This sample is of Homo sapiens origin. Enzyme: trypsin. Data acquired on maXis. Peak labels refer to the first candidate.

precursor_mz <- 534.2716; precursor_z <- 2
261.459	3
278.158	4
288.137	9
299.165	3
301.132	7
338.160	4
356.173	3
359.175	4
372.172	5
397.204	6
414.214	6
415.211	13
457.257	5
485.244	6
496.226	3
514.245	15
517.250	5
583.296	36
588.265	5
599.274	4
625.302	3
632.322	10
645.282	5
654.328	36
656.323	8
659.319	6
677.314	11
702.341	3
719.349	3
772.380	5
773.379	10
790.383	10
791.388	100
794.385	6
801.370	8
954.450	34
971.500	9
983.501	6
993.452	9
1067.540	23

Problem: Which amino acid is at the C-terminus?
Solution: It is lysine (K).

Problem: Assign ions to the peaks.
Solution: y2 = 278.158, y5 = 583.296, y6 = 654.328, y7 = 791.388, y8 = 954.450, b3 = 414.214, b4 = 485.244, b5 = 632.322, b6 = 719.349, b7 = 790.383, y7-H2O = 773.379, b7-H2O = 772.380, a4 = 457.257, precursor = 1067.540, int(YH) = 301.132, int(HAF) = 356.173

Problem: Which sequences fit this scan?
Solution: {"LYHAFSAMK": "99%"}

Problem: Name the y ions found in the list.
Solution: y2, y5, y6, y7 and y8.

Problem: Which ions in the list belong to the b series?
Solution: b3, b4, b5, b6 and b7.

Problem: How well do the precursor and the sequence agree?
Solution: That is an error of +1.6 ppm, since the calculated m/z is 534.2708.